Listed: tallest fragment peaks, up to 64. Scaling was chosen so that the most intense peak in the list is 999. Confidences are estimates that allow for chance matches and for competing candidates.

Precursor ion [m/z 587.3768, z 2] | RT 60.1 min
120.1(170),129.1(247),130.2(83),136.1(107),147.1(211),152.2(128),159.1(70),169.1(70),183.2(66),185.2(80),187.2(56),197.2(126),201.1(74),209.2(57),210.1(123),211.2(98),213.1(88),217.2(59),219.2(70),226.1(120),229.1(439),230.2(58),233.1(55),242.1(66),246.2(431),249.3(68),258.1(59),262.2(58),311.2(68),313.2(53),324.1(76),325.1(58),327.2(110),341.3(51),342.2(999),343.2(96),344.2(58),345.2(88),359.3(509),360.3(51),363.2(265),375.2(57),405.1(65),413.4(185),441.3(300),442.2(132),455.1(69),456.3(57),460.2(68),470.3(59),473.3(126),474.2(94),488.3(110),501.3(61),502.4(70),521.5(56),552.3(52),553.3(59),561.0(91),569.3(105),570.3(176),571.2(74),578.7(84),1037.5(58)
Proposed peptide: RKVGGLGFLVK, 65% or RKGVGLGFLVK, 5% or VRAFLEVLVK, 5%
Measured neutral mass: 1172.739 Da
Matched peaks (top candidate):
F immonium	120.1
a1 or y1-H2O	129.1
y1	147.1
y2-NH3	229.1
y2	246.2
y3-H2O	341.3
y3-NH3	342.2
y3	359.3
y3 M+1	360.3
a4	413.4
b4	441.3
y4-H2O	488.3
parent-H2O 2+	578.7

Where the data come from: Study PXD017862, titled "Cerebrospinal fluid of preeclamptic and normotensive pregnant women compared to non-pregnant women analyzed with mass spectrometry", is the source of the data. Taxon: Homo sapiens. Digestion of the proteins employed trypsin. Spectrometer: Orbitrap Fusion Lumos. Fragments were measured at unit resolution, so match them within 0.5 m/z.